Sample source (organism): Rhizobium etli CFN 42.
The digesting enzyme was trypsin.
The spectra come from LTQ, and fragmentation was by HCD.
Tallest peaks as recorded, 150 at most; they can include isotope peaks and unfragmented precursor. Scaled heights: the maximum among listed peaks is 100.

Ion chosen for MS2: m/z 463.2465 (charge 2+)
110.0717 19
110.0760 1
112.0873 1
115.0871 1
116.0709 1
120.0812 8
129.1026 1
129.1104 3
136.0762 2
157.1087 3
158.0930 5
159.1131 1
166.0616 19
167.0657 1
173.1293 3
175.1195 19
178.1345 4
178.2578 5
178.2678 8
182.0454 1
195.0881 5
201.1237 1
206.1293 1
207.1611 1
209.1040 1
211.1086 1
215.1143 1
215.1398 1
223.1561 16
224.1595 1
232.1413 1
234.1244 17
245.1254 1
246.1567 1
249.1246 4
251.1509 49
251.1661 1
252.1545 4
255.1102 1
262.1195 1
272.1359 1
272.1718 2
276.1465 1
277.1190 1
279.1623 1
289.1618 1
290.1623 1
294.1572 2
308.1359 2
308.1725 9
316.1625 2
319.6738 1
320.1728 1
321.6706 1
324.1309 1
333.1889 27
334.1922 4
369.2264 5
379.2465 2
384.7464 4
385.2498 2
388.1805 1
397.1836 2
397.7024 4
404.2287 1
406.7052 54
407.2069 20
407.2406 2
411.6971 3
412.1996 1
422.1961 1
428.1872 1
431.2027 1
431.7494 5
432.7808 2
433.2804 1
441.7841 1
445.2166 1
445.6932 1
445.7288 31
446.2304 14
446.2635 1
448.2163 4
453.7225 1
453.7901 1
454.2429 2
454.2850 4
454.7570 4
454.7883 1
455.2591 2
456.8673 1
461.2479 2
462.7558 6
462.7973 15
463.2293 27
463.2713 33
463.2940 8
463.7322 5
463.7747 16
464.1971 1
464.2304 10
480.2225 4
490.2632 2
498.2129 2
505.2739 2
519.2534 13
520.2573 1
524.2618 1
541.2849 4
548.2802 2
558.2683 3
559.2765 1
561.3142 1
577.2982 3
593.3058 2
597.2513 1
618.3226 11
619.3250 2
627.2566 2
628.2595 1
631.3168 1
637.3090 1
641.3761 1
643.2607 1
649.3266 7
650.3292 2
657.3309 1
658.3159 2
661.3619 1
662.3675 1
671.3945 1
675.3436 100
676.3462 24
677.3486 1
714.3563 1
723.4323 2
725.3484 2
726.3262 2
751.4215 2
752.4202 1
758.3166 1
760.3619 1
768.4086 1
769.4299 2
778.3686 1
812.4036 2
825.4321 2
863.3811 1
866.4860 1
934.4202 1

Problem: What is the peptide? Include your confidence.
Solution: LHGVADTGR
Confidence: very high

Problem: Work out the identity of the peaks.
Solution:
ion	m/z
y(1)+	175.1195
y(2)+	232.1413
y(3)+	333.1889
y(4)+	448.2163
y(5)+	519.2534
y(6)+	618.3226
y(7)+	675.3436
y(8)+	812.4036
y(8)++	406.7052
b(2)+	251.1509
b(3)+	308.1725
b(4)+	407.2406
b(6)+	593.3058
y(1)-H2O+	157.1087
y(1)-NH3+	158.0930
y(2)-NH3+	215.1143
y(3)-NH3+	316.1625
y(7)-H2O+	657.3309
y(7)-NH3+	658.3159
y(8)-H2O++	397.7024
a(2)+	223.1561
a(4)+	379.2465
precursor-H2O++	454.2429
internal HG	195.0881
internal HGV	294.1572
Imm-H	110.0717
Imm-R-NH3	112.0873
a(2)+ isotope	224.1595
b(2)+ isotope	252.1545
y(3)+ isotope	334.1922
y(8)++ isotope	407.2069
y(5)+ isotope	520.2573
y(6)+ isotope	619.3250
y(7)+ isotope	676.3462
y(7)+ 2nd isotope	677.3486
Likely interfering peptide: FETSNTAR, 2+, precursor 463.22. Ions: y(2)+ 246.1567, b(2)+ 277.1190, y(4)+ 461.2479, y(5)+ 548.2802, y(6)+ 649.3266, y(7)+ 778.3686